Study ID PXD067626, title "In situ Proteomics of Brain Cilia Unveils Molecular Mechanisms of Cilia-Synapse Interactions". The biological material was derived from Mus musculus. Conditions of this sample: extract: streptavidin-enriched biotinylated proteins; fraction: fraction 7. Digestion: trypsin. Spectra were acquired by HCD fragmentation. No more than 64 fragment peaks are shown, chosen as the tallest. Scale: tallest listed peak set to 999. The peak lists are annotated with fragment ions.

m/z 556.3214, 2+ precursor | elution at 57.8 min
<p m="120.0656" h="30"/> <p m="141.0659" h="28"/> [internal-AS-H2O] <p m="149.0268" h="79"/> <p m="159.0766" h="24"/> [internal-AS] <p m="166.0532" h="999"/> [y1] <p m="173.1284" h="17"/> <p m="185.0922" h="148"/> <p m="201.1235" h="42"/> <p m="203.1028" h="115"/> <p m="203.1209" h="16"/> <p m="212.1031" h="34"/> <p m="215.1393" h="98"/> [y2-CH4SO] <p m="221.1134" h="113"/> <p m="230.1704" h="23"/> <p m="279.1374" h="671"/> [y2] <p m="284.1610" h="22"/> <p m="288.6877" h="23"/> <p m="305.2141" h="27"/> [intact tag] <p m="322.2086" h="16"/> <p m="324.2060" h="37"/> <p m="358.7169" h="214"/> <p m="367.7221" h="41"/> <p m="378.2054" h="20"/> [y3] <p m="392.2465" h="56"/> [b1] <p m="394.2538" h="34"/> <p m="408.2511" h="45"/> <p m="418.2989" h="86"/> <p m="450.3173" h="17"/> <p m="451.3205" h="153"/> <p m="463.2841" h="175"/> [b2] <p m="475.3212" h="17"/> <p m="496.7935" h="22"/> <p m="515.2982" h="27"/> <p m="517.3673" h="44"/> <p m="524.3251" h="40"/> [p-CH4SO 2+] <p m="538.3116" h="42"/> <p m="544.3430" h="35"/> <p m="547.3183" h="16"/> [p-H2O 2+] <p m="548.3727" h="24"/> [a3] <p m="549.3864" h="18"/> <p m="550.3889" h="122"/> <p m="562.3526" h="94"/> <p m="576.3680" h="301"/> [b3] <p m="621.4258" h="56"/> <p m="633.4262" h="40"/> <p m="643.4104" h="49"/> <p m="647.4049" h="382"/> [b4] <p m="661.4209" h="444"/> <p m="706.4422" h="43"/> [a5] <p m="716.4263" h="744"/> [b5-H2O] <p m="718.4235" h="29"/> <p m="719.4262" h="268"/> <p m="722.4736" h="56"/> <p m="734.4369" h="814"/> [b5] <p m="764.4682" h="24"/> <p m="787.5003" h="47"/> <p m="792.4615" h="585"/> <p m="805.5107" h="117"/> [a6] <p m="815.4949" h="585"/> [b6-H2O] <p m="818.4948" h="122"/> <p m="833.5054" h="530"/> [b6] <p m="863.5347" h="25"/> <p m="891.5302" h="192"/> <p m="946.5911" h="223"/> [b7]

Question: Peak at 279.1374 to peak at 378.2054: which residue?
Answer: With a residue mass of 99.0684, valine (V) matches the gap of 99.0680.

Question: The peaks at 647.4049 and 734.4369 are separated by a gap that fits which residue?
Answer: Observed difference: 87.0320. Matching residue: serine (S). Residue mass: 87.0320.

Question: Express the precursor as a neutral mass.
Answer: 1110.628 Da, calculated as (m/z − 1.00728) × 2.

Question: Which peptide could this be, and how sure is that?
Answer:
1. (tmtpro)-SALASVIM(ox) [99%]

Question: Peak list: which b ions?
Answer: b1, b2, b3, b4, b5, b6 and b7.

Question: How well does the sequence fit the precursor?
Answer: By calculation the m/z is 556.3212, which means an error of +0.3 ppm.